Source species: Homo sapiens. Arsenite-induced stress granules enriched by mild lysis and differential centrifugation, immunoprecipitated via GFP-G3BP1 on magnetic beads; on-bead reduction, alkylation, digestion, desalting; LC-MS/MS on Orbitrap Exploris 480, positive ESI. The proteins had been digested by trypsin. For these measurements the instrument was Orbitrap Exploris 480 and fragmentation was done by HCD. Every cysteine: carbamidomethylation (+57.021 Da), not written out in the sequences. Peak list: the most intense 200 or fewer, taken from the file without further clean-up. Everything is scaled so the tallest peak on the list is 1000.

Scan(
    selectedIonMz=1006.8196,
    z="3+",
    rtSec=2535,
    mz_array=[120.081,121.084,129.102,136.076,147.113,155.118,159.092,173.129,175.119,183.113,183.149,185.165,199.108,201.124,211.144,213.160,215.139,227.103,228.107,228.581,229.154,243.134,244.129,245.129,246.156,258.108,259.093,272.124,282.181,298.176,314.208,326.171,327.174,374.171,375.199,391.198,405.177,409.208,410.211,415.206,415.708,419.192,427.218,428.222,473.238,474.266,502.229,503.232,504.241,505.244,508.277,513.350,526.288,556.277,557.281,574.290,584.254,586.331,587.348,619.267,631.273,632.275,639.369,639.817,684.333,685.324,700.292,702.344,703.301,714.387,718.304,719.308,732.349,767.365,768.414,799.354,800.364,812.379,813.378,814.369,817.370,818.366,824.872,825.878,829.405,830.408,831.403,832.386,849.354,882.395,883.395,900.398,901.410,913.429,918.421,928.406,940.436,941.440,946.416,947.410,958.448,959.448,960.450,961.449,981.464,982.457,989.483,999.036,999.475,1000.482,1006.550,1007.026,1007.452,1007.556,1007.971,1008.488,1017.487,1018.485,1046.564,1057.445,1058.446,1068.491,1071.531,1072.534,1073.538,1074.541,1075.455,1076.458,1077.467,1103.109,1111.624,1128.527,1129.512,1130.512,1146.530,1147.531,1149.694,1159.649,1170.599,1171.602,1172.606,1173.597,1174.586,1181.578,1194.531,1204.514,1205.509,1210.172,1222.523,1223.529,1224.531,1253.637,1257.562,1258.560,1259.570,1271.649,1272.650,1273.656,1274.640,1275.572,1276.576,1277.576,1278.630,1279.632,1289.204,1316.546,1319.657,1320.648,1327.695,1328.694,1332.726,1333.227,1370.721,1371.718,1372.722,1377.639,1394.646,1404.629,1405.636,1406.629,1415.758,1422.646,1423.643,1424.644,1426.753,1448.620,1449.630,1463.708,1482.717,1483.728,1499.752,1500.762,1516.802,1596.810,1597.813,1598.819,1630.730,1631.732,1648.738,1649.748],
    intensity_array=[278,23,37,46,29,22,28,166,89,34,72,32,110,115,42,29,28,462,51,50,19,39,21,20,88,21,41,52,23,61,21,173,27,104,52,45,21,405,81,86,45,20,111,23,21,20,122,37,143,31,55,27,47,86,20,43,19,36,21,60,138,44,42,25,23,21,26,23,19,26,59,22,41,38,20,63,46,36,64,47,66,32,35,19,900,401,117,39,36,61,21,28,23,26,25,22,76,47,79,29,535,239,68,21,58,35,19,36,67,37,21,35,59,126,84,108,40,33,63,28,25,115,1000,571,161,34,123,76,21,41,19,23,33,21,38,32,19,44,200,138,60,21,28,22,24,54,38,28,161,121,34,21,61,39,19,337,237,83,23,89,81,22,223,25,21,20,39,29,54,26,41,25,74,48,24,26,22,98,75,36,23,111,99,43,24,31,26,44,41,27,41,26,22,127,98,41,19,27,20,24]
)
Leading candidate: SLPEFQESVEEFPEVTVIEPLDEEAR [0.99]
Modified residues: none
Formula: C134H204N30O49
Theoretical neutral mass: 3017.4393 Da
Mass error: -0.8 ppm
Matched intensity: 74%
Bond coverage: 23 of 25
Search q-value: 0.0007
Protein match: Ninein (NIN, Q8N4C6)
Species: Homo sapiens
Neutral mass: 3017.437 Da
Marked peaks: 120.081 is Imm-F, 121.084 is Imm-F isotope, 173.129 is a2, 175.119 is y1, 183.113 is b2-H2O, 183.149 is internal LP-CO, 185.165 is internal VI-CO, 199.108 is internal PE-CO, 201.124 is b2, 211.144 is internal LP, 213.160 is internal VI, 215.139 is internal IE-CO, 227.103 is internal PE, 228.107 is internal PE isotope, 243.134 is internal IE, 245.129 is internal FP, 246.156 is y2, 258.108 is internal QE, 259.093 is internal EE, 298.176 is b3, 314.208 is internal TVI, 326.171 is internal PEV, 327.174 is internal PEV isotope, 374.171 is internal PEF, 375.199 is y3, 405.177 is internal EFQ, 409.208 is b4-H2O, 410.211 is b4-H2O isotope, 415.206 is y7++, 415.708 is y7++ isotope, 427.218 is b4, 428.222 is b4 isotope, 473.238 is internal FPEV, 502.229 is internal PEFQ, 503.232 is internal PEFQ isotope, 504.241 is y4, 505.244 is y4 isotope, 526.288 is internal PEVTV, 556.277 is b5-H2O, 557.281 is b5-H2O isotope, 574.290 is b5, 584.254 is internal PLDEE, 619.267 is y5, 631.273 is internal PEFQE, 632.275 is internal PEFQE isotope, 639.369 is internal PEVTVI, 684.333 is b6-H2O, 685.324 is b6-NH3, 702.344 is b6, 718.304 is internal PEFQES, 719.308 is internal PEFQES isotope, 732.349 is y6, 812.379 is y7-NH3, 813.378 is b7-H2O, 814.369 is b7-NH3, 829.405 is y7, 830.408 is y7 isotope, 918.421 is b8, 940.436 is y8-H2O, 941.440 is y8-H2O isotope, 958.448 is y8, 959.448 is y8 isotope, 960.450 is y8 2nd isotope, 961.449 is y8 3rd isotope, 999.475 is b9-H2O, 1000.482 is b9-H2O isotope, 1017.487 is b9, 1018.485 is b9 isotope, 1071.531 is y9, 1072.534 is y9 isotope, 1073.538 is y9 2nd isotope, 1074.541 is y9 3rd isotope, 1128.527 is b10-H2O, 1129.512 is b10-NH3, 1130.512 is b10-NH3 isotope, 1146.530 is b10, 1147.531 is b10 isotope, 1170.599 is y10, 1171.602 is y10 isotope, 1172.606 is y10 2nd isotope, 1253.637 is y11-H2O, 1257.562 is b11-H2O, 1258.560 is b11-H2O isotope, 1259.570 is b11-H2O 2nd isotope, 1271.649 is y11, 1272.650 is y11 isotope, 1273.656 is y11 2nd isotope, 1275.572 is b11, 1276.576 is b11 isotope, 1277.576 is b11 2nd isotope, 1370.721 is y12, 1371.718 is y12 isotope, 1372.722 is y12 2nd isotope, 1394.646 is a12, 1404.629 is b12-H2O, 1405.636 is b12-H2O isotope, 1406.629 is b12-H2O 2nd isotope, 1422.646 is b12, 1423.643 is b12 isotope, 1424.644 is b12 2nd isotope, 1499.752 is y13, 1500.762 is y13 isotope, 1596.810 is y14, 1597.813 is y14 isotope, 1598.819 is y14 2nd isotope, 1630.730 is b14-H2O, 1631.732 is b14-H2O isotope, 1648.738 is b14, 1649.748 is b14 isotope